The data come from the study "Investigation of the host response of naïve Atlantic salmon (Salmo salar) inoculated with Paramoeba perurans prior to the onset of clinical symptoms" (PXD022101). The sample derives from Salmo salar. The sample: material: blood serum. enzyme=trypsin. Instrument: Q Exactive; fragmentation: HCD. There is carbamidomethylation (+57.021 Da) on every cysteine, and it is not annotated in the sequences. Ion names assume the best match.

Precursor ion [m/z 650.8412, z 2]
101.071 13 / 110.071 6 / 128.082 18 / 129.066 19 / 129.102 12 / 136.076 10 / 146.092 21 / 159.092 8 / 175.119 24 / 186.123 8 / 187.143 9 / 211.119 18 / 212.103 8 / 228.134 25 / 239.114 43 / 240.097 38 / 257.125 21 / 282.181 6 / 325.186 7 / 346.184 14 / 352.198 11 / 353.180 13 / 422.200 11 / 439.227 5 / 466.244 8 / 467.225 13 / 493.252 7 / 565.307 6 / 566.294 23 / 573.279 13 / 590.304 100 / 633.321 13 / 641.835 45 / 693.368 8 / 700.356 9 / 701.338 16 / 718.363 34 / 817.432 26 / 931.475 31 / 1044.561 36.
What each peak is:
ion	m/z
y1	175.119
y3	346.184
y4	493.252
y5	590.304
y6	718.363
y7	817.432
y8	931.475
y8++	466.244
y9	1044.561
b2	257.125
y5-NH3	573.279
y6-NH3	701.338
b2-H2O	239.114
b2-NH3	240.097
b3-H2O	352.198
b3-NH3	353.180
b4-NH3	467.225
b5-H2O	565.307
b5-NH3	566.294
b6-H2O	693.368
a1	101.071
parent-H2O++	641.835
int. LN	228.134
int. VQP	325.186
int. NVQP	439.227
Plausible peptides:
1. QQLNVQPFGNR (almost certain)
Monoisotopic mass: 1299.6684 Da
Precursor mass error: -0.4 ppm
Share of listed intensity explained: 77%
Bond coverage: 8 of 10
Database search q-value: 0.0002
Protein: Secreted phosphoprotein 24 (spp2, Q710A1)
Protein positions: 145-155
Organism: Salmo salar
Measured neutral mass: 1299.668 Da